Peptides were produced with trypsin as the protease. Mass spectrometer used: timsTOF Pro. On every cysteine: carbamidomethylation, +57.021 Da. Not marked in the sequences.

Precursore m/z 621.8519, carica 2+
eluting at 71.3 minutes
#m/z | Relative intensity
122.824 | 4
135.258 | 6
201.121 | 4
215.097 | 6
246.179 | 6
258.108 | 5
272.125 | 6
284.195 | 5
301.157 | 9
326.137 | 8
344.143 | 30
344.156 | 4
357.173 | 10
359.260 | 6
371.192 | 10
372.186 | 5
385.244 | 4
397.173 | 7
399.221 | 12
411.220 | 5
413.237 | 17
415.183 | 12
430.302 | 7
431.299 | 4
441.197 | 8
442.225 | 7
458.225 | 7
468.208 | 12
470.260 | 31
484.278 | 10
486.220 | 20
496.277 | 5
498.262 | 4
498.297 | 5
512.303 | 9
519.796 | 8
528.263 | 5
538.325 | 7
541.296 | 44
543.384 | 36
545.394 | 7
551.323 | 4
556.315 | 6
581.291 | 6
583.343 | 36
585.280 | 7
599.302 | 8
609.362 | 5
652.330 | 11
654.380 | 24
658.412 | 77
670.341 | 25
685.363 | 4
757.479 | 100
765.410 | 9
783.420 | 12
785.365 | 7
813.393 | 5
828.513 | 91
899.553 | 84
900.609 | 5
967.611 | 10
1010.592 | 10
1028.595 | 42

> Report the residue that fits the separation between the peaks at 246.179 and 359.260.
The spacing of 113.081 matches leucine or isoleucine (L/I), whose residue mass is 113.084.

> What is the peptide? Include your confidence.
DVEAAVDLALVK
Probability correct: 0.99
Other candidates: nothing close

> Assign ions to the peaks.
y2 at 246.179, internal-EAA at 272.125, internal-ALV at 284.195, b3-H2O at 326.137, b3 at 344.143, internal-AAVD at 357.173, y3 at 359.260, internal-VEAA at 371.192, b4-H2O at 397.173, internal-AVDL at 399.221, internal-DLAL at 413.237, b4 at 415.183, y4 at 430.302, a5 at 458.225, b5-H2O at 468.208, b5 at 486.220, y5 at 543.384, b6 at 585.280, y6 at 658.412, y7 at 757.479, b8 at 813.393, y8 at 828.513, y9 at 899.553, y10-H2O at 1010.592, y10 at 1028.595